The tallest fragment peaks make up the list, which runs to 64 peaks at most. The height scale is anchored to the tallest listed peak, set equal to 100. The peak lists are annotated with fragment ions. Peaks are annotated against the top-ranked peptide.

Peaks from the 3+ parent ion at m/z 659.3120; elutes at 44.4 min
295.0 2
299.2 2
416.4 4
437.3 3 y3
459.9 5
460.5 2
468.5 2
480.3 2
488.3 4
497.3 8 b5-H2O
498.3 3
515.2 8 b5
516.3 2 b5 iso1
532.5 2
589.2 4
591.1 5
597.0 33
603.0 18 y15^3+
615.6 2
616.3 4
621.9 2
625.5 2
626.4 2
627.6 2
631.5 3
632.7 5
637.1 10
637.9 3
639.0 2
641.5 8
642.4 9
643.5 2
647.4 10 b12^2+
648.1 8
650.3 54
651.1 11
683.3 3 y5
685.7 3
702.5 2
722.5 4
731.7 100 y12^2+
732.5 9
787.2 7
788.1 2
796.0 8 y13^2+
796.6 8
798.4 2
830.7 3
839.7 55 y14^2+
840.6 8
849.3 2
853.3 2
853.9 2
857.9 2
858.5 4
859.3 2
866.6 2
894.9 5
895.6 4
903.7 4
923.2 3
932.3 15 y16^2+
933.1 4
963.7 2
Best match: LGQSEPTSLQHDMDVYR, very high, 99%
Formula: C83H130N24O30S; Calculated mass: 1974.9105 Da; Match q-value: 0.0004; Observed mass: 1974.914 Da; Residues the ladder does not order: P6-D12, M13-D14, V15-R17

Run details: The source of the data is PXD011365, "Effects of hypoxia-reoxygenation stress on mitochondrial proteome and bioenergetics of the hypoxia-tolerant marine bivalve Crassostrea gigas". The material is from Magallana gigas. Conditions of this sample: material: gill mitochondria. Proteolysis was carried out with trypsin. The fragments were produced by CID. Fragments were measured at unit resolution, so match them within 0.5 m/z.